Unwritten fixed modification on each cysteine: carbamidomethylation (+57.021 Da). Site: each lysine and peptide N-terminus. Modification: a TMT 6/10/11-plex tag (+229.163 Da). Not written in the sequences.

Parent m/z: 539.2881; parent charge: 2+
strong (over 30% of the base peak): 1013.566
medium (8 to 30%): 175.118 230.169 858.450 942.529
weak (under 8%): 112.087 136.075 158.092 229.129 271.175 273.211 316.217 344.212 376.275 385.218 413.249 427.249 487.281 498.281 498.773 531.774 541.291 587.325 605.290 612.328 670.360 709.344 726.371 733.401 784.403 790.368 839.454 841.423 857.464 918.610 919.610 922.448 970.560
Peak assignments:
y(1) +R	175.118
y(5)	587.325
b(1) +N	344.212
b(3) +M[Oxidation]N	605.290
b(5) +AN	790.368
y(1)-NH3	158.092
y(2)-NH3	271.175
y(3)-NH3	385.218
y(6)-CH4SO	670.360
b(2)-CH4SO	427.249
b(3)-CH4SO	541.291
b(4)-CH4SO	612.328
b(5)-CH4SO	726.371
b(6)-CH4SO	839.454
a(1)	316.217
Imm-R-NH3	112.087
cleaved tag	230.169
ID: NM[Oxidation]NANLR (strong)
Modifications: oxidation on M2; Theoretical neutral mass: 1076.5600 Da; Precursor error: +1.6 ppm; Bonds covered: 5 of 6; Measured neutral mass: 1076.562 Da; Residues whose order the peaks leave open: A4-N5

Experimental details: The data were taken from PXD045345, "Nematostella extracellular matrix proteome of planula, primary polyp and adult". Sample origin: Nematostella vectensis. Sample conditions: material: decellularized mesoglea (extracellular matrix). The protease used was trypsin. Spectra were acquired on Q Exactive.